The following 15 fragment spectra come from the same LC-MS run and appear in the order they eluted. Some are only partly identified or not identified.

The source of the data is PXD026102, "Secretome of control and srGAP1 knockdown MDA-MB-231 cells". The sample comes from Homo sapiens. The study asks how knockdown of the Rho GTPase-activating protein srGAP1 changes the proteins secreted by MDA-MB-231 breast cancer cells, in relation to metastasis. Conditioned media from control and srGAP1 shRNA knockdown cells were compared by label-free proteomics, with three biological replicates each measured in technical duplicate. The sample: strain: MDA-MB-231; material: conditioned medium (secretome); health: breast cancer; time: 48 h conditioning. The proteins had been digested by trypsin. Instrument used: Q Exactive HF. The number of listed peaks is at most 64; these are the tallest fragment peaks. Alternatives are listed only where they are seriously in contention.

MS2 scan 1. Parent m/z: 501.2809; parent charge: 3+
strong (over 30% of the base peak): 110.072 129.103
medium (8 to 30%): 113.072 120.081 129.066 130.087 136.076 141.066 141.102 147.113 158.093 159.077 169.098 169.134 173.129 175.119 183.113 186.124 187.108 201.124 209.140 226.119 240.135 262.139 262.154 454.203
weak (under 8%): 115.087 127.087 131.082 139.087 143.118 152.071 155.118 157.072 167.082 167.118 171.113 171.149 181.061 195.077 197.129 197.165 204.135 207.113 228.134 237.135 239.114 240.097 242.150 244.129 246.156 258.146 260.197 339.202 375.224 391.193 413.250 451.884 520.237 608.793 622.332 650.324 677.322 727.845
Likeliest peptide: K[Carbamidomethyl]LNVTEQEKIDK, long shot, 25% or [Carbamidomethyl]-KLNVTEQEKIDK, long shot, 15%
These differ only in where the modification sits.
Neutral mass: 1500.821 Da
Fragment assignments, taking the likeliest candidate: 129.103 y1-H2O, 130.087 y1-NH3, 141.102 b2-H2O 2+, 147.113 y1, 262.139 y2, 413.250 b3, 375.224 y3, 244.129 y2-H2O

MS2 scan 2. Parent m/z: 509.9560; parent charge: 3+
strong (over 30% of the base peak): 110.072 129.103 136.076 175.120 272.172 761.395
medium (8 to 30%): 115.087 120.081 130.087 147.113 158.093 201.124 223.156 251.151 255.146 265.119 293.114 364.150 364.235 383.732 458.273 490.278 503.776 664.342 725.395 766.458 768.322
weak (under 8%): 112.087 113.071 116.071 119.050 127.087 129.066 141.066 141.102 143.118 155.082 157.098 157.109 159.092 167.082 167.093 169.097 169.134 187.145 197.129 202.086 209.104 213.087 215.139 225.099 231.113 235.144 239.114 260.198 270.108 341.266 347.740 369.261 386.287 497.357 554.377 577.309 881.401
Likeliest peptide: RLVKGPDPSSPAFR with an M+1 precursor, near certain, 99%
Molecular formula: C68H111N21O19
Cleavages seen: 8 of 13
Species: Homo sapiens
Neutral mass: 1526.846 Da (M+1 peak)
Fragment assignments: 175.120 y1, 761.395 y7, 120.081 imm(F), 664.342 y6, 490.278 y4, 383.732 b7 2+, 766.458 b7, 158.093 y1-NH3, 577.309 y5, 127.087 b2-NH3 2+, 497.357 b4, 157.109 y1-H2O, 369.261 b3, 341.266 a3, 554.377 b5, 270.108 int(GPD), 112.087 imm(R-NH3)

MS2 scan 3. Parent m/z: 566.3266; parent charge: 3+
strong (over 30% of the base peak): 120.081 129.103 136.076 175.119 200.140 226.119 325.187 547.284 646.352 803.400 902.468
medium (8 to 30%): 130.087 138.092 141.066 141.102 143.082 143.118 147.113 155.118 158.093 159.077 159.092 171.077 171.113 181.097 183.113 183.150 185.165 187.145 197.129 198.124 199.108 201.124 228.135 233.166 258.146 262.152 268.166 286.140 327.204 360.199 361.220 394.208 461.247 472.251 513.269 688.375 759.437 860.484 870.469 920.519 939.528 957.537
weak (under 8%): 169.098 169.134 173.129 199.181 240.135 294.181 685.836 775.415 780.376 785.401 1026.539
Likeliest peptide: KVPQVSTPTLVE[Carbamidomethyl]VSR, very likely, 90%
Molecular formula: C74H129N21O24
Cleavages seen: 8 of 14
Neutral mass: 1695.958 Da
Fragment assignments: 175.119 y1, 646.352 y5, 547.284 y4, 325.187 int(VPQ), 759.437 y6, 361.220 y3, 957.537 y8, 860.484 y7, 262.152 y2, 158.093 y1-NH3, 939.528 y8-H2O, 286.140 int(STP), 513.269 int(PQVST), 268.166 b5-NH3 2+, 920.519 b9-H2O

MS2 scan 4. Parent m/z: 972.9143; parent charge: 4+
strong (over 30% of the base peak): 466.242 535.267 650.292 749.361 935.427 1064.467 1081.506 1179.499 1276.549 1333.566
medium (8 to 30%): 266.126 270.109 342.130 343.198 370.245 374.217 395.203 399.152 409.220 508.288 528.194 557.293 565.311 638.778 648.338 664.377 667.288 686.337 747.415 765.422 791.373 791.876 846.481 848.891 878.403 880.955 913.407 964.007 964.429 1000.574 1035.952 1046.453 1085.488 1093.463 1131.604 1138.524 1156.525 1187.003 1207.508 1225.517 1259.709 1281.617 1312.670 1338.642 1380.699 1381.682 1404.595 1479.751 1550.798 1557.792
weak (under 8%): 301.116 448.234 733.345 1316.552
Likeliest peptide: KVDVDEYDENKFVDEEDGGDGQAGPDEGEVDSC[Carbamidomethyl]LR with an M+1 precursor, likely, 75%
Neutral mass: 3887.628 Da (M+1 peak)
Fragment assignments: 935.427 y8, 535.267 y4, 749.361 y6, 650.292 y5, 1333.566 y12, 1064.467 y9, 1276.549 y11, 1179.499 y10, 638.778 y11 2+, 878.403 y7, 270.109 int(GPD), 1046.453 y9-H2O, 964.429 b8, 342.130 int(PDE), 1207.508 b10, 1404.595 y13, 557.293 b5, 399.152 int(GPDE), 686.337 b6, 848.891 b14 2+, 791.876 b13 2+ 13C, 667.288 y12 2+, 1093.463 b9, 791.373 b13 2+, 913.407 b15 2+, 343.198 b3, 528.194 int(PDEGE), 1316.552 y12-NH3, 301.116 int(DGQ), 448.234 y3

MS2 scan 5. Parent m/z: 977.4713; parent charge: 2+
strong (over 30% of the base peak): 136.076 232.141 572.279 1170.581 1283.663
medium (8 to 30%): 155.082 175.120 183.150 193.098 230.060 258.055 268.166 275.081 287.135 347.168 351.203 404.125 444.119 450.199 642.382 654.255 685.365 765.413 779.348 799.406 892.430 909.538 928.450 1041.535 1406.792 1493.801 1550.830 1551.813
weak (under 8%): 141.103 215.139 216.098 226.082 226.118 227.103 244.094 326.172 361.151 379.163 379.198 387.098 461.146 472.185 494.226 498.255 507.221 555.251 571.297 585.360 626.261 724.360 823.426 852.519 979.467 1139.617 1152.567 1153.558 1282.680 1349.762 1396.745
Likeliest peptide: C[Carbamidomethyl]NEGPILELENLPQN[Deamidated]GR, near certain, 99%
Molecular formula: C81H132N24O30S
Cleavages seen: 14 of 16
Species: Homo sapiens
Neutral mass: 1952.928 Da
Fragment assignments: 232.141 y2, 572.279 y5, 1170.581 y10, 1283.663 y11, 1041.535 y9, 275.081 b2, 347.168 y3, 175.120 y1, 404.125 b3, 799.406 y7, 928.450 y8, 1493.801 y13, 1550.830 y14, 258.055 b2-NH3, 685.365 y6, 268.166 int(GPI), 155.082 int(GP), 444.119 b4-NH3, 654.255 b6-NH3, 244.094 int(NE), 1153.558 y10-NH3, 387.098 b3-NH3, 226.082 int(NE-H2O), 1152.567 y10-H2O, 216.098 int(NE-CO), 226.118 int(PQ), 461.146 b4, 555.251 y5-NH3, 1396.745 y12

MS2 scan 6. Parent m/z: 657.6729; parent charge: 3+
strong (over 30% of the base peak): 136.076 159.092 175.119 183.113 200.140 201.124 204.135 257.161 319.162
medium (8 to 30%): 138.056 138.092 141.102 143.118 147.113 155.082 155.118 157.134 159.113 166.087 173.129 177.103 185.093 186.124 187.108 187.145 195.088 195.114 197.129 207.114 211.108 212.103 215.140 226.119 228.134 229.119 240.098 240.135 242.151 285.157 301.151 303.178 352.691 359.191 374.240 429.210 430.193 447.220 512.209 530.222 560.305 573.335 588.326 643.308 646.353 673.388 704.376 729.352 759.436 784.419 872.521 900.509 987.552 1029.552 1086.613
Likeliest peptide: NLGNWKEEAQQLLQN[Deamidated]GK, near certain, 99%
Molecular formula: C85H135N25O29
Cleavages seen: 8 of 16
Species: Homo sapiens
Neutral mass: 1969.997 Da
Fragment assignments: 200.140 a2, 159.092 imm(W), 204.135 y2, 319.162 y3, 257.161 a3, 560.305 y5, 430.193 y4-NH3, 211.108 b2-NH3, 147.113 y1, 186.124 y2-H2O, 429.210 y4-H2O, 228.134 b2, 301.151 y3-H2O, 447.220 y4, 285.157 b3, 187.108 y2-NH3, 673.388 y6, 784.419 y7-NH3

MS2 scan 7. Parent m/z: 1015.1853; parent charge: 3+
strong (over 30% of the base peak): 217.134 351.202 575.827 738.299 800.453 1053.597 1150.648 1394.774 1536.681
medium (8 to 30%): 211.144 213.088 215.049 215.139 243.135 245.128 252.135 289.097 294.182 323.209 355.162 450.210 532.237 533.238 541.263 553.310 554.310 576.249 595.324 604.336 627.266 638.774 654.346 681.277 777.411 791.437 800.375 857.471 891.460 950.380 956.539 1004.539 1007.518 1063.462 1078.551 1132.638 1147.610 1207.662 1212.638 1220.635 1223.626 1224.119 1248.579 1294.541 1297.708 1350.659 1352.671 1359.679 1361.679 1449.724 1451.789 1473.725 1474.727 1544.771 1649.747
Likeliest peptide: [Carbamidomethyl]-AC[Carbamidomethyl]PSHQPDISSGLELPFPPGVPTLDNIK, long shot, 30% or AC[Carbamidomethyl]PSH[Carbamidomethyl]QPDISSGLELPFPPGVPTLDNIK, long shot, 10%
These differ only in where the modification sits.
Neutral mass: 3042.534 Da
Fragment assignments, taking the likeliest candidate: 1150.648 y11, 575.827 y11 2+, 800.453 y7, 1394.774 y13, 738.299 b6, 351.202 int(PPGV), 1053.597 y10, 1536.681 b14, 217.134 int(PF-CO), 1063.462 b9, 1649.747 b15, 956.539 y9, 289.097 b2, 450.210 int(PSHQ), 950.380 b8, 532.237 b9 2+, 1294.541 b12, 243.135 int(LE), 654.346 int(PTLDNI), 638.774 b12-H2O 2+, 245.128 int(PF), 252.135 int(PPG), 215.139 int(TL), 1297.708 y12, 1132.638 y11-H2O, 595.324 int(PFPPGV), 211.144 int(LP), 541.263 int(PTLDN), 1449.724 y27-NH3 2+, 213.088 int(PD)

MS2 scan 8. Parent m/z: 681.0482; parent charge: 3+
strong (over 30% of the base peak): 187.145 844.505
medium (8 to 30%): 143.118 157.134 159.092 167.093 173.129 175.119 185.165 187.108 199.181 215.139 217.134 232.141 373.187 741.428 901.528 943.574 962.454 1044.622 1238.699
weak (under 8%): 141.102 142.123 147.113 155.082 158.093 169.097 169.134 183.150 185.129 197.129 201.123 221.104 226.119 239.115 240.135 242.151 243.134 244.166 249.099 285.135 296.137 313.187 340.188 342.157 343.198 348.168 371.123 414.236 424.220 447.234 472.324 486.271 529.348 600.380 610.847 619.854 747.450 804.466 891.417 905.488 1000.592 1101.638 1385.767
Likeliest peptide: TLQALEFH[Carbamidomethyl]TVPFQLLAR, likely, 75%
Neutral mass: 2040.123 Da
Fragment assignments: 187.145 a2, 844.505 y7, 1044.622 y9, 943.574 y8, 175.119 y1, 215.139 b2, 1238.699 y10, 373.187 int(PFQ), 157.134 int(AL-CO), 173.129 int(TV-CO), 158.093 y1-NH3, 747.450 y6, 197.129 b2-H2O, 905.488 y15-NH3 2+, 600.380 y5, 342.157 int(FH[Carbamidomethyl]), 313.187 int(LQA), 243.134 int(LE), 610.847 y10-H2O 2+, 486.271 int(PFQL), 185.129 int(AL), 472.324 y4, 619.854 y10 2+, 201.123 int(TV), 343.198 b3, 1385.767 y11, 242.151 int(LQ), 414.236 b4, 296.137 int(H[Carbamidomethyl]T)

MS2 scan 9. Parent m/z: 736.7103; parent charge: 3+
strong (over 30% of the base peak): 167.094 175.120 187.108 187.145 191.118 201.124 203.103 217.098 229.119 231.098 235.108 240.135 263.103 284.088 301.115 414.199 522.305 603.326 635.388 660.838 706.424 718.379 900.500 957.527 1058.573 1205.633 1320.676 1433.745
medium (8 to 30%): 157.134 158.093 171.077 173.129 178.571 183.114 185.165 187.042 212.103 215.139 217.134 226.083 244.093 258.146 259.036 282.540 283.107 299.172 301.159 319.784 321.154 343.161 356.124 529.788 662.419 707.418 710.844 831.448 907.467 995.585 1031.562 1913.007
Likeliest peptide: FDLGQDVIDFTGH[Carbamidomethyl]ALALYR, very likely, 90%
Molecular formula: C101H150N26O30
Cleavages seen: 11 of 18
Neutral mass: 2207.109 Da
Fragment assignments: 957.527 y8, 1320.676 y11, 706.424 y6, 301.115 int(GQD), 1058.573 y9, 175.120 y1, 235.108 a2, 201.124 int(DL-CO), 1433.745 y12, 263.103 b2, 1205.633 y10, 660.838 y11 2+, 229.119 int(DL), 522.305 y4, 635.388 y5, 900.500 y7, 603.326 y10 2+, 414.199 int(DLGQ), 244.093 int(QD), 158.093 y1-NH3, 343.161 int(QDV), 321.154 y2-NH3, 299.172 int(LGQ), 529.788 y9 2+

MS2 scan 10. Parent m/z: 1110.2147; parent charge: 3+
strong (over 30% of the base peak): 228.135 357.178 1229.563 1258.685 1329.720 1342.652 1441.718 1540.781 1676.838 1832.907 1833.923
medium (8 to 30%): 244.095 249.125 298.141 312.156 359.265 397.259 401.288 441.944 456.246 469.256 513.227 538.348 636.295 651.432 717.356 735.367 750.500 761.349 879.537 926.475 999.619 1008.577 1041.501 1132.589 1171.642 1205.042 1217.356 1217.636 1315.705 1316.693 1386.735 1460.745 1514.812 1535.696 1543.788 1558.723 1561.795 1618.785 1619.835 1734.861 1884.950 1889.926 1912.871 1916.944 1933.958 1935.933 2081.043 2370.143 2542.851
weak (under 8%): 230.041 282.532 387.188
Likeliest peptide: [Carbamidomethyl]-GIEVSSSELGMTFTGVDTMASYEEVLHLLR, toss-up, 60%
Neutral mass: 3327.622 Da
Fragment assignments: 357.178 b3, 1676.838 y14, 1258.685 y10, 1329.720 y11, 1833.923 y16 13C, 228.135 b2, 1832.907 y16, 1561.795 y13, 1933.958 y17, 1171.642 y9, 401.288 y3, 1460.745 y12, 879.537 y7, 651.432 y5, 538.348 y4, 1008.577 y8, 2081.043 y18, 750.500 y6, 2370.143 y21, 1916.944 y17-NH3, 1535.696 b15-H2O, 456.246 b4, 249.125 int(TF), 1543.788 y13-H2O, 387.188 int(SELG)

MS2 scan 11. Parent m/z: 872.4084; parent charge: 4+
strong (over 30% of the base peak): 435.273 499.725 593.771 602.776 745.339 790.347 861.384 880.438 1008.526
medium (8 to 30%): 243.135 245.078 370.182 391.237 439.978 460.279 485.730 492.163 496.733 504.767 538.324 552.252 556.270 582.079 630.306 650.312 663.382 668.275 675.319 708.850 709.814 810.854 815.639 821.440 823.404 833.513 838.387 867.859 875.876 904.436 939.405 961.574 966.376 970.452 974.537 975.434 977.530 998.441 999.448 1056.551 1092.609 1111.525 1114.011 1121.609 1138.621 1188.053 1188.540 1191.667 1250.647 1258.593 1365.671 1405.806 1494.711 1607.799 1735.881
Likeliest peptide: RFQQDDAHIFC[Carbamidomethyl]AMEQIEDEIKGC[Carbamidomethyl]LDFLR with an M+2 precursor, near certain, 99%
Molecular formula: C150H230N42O48S3
Cleavages seen: 20 of 27
Species: Homo sapiens
Neutral mass: 3485.604 Da (M+2 peak)
Fragment assignments: 861.384 b7, 880.438 y7, 499.725 b8 2+, 745.339 b12 2+, 1008.526 y8, 790.347 b6, 435.273 y3, 939.405 b15 2+, 999.448 b8 13C, 998.441 b8, 1494.711 y12, 556.270 b9 2+, 810.854 b13 2+, 1250.647 y10, 1365.671 y11, 663.382 y5, 1735.881 y14, 1121.609 y9, 1258.593 b10, 675.319 b5, 1607.799 y13, 709.814 b11 2+, 1111.525 b9, 970.452 a8, 243.135 int(IE), 245.078 int(ED), 823.404 y6, 1114.011 y18 2+, 504.767 y8 2+

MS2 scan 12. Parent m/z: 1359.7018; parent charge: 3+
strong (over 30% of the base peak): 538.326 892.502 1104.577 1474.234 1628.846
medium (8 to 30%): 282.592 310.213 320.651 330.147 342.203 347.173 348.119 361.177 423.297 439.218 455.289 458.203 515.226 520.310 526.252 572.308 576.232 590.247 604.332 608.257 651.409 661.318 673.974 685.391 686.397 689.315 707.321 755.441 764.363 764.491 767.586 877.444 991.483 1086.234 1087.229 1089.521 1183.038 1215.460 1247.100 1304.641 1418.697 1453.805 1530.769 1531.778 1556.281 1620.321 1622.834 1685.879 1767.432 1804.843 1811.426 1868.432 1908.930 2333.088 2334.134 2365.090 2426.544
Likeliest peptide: EIVDSYLPVILDIIKGEMSRPGEVC[Carbamidomethyl]SALNLC[Carbamidomethyl]ESLQK with an M+1 precursor, very likely, 90%
Molecular formula: C177H295N45O58S3
Cleavages seen: 13 of 35
Species: Homo sapiens
Neutral mass: 4076.084 Da (M+1 peak)
Fragment assignments: 1628.846 y29 2+, 538.326 int(PVILD), 1474.234 y26 2+, 1104.577 y9, 1620.321 y29-NH3 2+, 310.213 int(LPV), 651.409 int(PVILDI), 342.203 b3, 526.252 b5-H2O, 707.321 b6, 1247.100 y22 2+, 689.315 b6-H2O, 2365.090 y21, 764.363 y6, 1908.930 y34-NH3 2+, 348.119 int(EMS), 1804.843 y16, 877.444 y7, 423.297 int(LPVI), 1530.769 y27 2+, 991.483 y8, 455.289 int(ILDI), 439.218 y7 2+, 604.332 y5, 1183.038 y21 2+

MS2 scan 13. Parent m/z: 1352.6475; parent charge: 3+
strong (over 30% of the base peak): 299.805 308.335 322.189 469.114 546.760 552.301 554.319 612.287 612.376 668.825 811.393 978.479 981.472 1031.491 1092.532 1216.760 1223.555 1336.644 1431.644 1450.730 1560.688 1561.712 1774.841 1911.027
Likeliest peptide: LHAYDQHLNMILGDVEETVTTIEIDEETYEEIYK with an M+2 precursor, very likely, 90%
Molecular formula: C179H273N41O64S
Cleavages seen: 10 of 33
Species: Homo sapiens
Neutral mass: 4054.921 Da (M+2 peak)
Fragment assignments: 1336.644 b11, 1223.555 b10, 612.287 b10 2+, 811.393 b14 2+, 1031.491 b18-H2O 2+, 1560.688 y12, 1774.841 y14, 1431.644 y11, 978.479 b8, 668.825 b11 2+, 322.189 b3, 546.760 b9 2+, 1092.532 b9, 981.472 b17-NH3 2+, 552.301 y4

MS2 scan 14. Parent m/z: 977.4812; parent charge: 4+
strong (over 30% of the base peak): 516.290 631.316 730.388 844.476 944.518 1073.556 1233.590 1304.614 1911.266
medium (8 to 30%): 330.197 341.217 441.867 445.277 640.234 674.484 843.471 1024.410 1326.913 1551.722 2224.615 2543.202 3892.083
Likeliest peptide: QFYTYTLLPAESFFHTVLEN[Deamidated]SLAC[Carbamidomethyl]ETLVDNNLR, toss-up, 50% or Q[Deamidated]FYTYTLLPAESFFHTVLENSLAC[Carbamidomethyl]ETLVDNNLR, long shot, 20% or QFYTYTLLPAESFFHTVLENSLAC[Carbamidomethyl]ETLVDNNLR with an M+1 precursor, long shot, 20%
Deamidation and a 13C precursor both add about 1 Da.
Species: Homo sapiens
Neutral mass: 3905.896 Da
Fragment assignments, taking the likeliest candidate: 730.388 y6, 631.316 y5, 944.518 y8, 516.290 y4, 1073.556 y9, 1233.590 y10, 843.471 y7

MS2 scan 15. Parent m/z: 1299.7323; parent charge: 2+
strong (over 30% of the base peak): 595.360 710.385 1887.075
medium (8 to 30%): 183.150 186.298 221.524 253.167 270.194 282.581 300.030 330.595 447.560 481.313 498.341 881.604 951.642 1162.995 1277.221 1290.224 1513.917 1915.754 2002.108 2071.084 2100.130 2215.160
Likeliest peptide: IRLPDDC[Carbamidomethyl]TIGYIVEALLGVPLIR with an M+2 precursor, toss-up, 60%
Neutral mass: 2597.450 Da (M+2 peak)
Fragment assignments: 710.385 b6, 1887.075 y17, 595.360 b5, 253.167 b2-NH3, 481.313 y4-NH3, 2100.130 y19-NH3, 2002.108 y18, 1290.224 precursor-NH3 2+, 498.341 y4, 951.642 y9, 270.194 b2